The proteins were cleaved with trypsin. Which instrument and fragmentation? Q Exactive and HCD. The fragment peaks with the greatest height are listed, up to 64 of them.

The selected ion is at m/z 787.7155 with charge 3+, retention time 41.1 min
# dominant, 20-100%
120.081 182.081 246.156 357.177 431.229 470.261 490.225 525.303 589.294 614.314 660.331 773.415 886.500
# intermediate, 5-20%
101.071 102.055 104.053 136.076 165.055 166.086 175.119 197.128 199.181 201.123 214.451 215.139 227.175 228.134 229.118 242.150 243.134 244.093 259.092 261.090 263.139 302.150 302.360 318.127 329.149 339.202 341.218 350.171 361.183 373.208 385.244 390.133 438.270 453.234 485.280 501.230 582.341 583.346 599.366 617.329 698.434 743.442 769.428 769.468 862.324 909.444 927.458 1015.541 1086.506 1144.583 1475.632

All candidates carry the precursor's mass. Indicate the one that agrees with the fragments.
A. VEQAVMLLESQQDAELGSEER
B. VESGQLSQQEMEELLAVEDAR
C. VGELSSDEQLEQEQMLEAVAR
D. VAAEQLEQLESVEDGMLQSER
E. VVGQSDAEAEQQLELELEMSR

Best fit: B
Matching b and y ions: 3 for A, 15 for B, 2 for C, 2 for D and 1 for E.

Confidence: 0.99
Matched peaks: imm. Q (101.071); imm. E (102.055); imm. M (104.053); y1 (175.119); int. LL-28 (199.181); a2 (201.123); int. EL-28 (215.139); int. LL (227.175); b2 (229.118); int. QL (242.150); int. EL (243.134); y2 (246.156); int. EE (259.092); int. EM (261.090); y3 (361.183); int. EME (390.133); y4 (490.225); b5 (501.230); y5 (589.294); b6 (614.314); y6 (660.331); y7 (773.415); y8 (886.500); y9 (1015.541); b10 (1086.506); y10 (1144.583); b13 (1475.632)